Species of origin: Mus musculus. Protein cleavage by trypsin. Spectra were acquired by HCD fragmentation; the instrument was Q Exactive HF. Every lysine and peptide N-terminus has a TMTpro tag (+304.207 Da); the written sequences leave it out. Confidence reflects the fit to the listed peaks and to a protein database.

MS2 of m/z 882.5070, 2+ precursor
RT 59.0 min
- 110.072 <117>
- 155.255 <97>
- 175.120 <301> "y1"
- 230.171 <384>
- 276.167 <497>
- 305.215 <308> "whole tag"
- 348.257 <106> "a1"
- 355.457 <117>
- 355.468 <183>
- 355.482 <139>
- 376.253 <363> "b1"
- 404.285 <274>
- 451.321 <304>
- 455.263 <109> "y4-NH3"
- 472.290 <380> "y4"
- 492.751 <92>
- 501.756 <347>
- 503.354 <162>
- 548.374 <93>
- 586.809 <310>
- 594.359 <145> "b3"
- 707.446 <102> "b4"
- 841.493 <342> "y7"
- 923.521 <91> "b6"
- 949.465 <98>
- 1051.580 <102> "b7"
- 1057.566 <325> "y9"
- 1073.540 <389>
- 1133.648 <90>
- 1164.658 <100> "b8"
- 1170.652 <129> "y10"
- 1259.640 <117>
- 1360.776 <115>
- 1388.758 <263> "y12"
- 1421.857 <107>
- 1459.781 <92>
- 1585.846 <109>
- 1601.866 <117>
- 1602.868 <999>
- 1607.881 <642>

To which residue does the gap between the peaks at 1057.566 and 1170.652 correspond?
Between the peaks lies a gap of 113.086, matching leucine or isoleucine (L/I), for which the residue mass is 113.084.

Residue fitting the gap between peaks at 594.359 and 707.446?
Taking the difference yields 113.087, in agreement with leucine or isoleucine (L/I), residue mass 113.084.

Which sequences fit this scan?
AAFLSEQLQPLSR (firm)